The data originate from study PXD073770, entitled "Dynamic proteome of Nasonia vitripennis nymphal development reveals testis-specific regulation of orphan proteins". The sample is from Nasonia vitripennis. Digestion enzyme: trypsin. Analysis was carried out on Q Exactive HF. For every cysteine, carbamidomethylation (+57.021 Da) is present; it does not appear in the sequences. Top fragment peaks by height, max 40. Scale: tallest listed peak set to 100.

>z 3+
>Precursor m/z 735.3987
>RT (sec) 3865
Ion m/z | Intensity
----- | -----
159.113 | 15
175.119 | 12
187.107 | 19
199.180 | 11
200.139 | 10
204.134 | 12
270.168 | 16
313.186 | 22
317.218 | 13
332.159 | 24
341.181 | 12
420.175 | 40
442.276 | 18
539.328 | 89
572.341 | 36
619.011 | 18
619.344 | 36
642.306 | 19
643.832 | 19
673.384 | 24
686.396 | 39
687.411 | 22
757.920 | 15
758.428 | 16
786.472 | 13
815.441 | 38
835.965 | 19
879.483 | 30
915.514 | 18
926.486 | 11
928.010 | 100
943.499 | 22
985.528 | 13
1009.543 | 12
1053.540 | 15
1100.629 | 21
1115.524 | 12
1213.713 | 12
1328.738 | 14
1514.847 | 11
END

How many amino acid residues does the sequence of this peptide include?
21 residues.

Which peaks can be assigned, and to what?
y18^2+ 928.010
y5 572.341
y18^3+ iso1 619.344
y17^2+ 879.483
y6 673.384
b3-H2O 332.159
y10 1100.629
y16^2+ 835.965
b2 187.107
y18^3+ 619.011
y8 915.514
y14^2+ iso1 758.428
y14^2+ 757.920
a2 159.113
y12 1328.738
y7 786.472
int. PSGV 341.181
y11 1213.713
y19^2+ 1009.543
y14 1514.847

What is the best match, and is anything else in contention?
#1 VSYPSGVSVDIGKELTPTQVK [almost certain]